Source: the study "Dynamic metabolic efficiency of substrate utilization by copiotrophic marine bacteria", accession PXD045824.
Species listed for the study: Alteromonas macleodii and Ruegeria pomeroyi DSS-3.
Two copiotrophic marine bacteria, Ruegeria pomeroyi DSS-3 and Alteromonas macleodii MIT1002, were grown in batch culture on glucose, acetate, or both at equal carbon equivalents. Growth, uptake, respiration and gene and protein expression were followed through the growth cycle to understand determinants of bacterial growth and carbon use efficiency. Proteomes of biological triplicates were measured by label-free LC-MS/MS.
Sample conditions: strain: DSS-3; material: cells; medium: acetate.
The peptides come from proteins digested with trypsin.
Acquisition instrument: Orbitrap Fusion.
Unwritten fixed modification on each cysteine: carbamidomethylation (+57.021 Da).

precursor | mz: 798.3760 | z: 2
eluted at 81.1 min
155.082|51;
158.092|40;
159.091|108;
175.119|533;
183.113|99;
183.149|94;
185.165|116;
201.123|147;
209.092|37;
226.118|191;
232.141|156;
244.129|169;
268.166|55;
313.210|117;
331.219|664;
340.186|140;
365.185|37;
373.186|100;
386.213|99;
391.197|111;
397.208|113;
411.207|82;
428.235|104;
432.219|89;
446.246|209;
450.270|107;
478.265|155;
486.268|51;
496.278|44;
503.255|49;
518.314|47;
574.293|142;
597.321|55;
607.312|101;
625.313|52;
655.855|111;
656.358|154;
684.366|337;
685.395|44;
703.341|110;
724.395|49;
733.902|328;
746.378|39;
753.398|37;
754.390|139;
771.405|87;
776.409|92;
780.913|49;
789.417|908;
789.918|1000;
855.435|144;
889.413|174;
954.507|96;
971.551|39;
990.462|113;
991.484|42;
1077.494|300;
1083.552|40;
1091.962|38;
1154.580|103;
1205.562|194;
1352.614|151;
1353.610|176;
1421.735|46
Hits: {"DKFQSTWEAAAEGR": "very high"}
Modified residues: none
Chemical formula: C69H102N20O24
Theoretical neutral mass: 1594.7376 Da
Mass error: -0.1 ppm
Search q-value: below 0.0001
Species: Ruegeria pomeroyi
Stretches of unproven order: D1-K2, A11-E12
Annotated peaks:
158.092	y1-NH3+
159.091	W immonium
175.119	y1+
226.118	b2-H2O+
232.141	y2+
244.129	b2+
373.186	b3-H2O+
391.197	b3+
432.219	y4+
503.255	y5+
574.293	y6+
703.341	y7+
889.413	y8+
990.462	y9+
1077.494	y10+
1205.562	y11+
1352.614	y12+
1353.610	y12+ 13C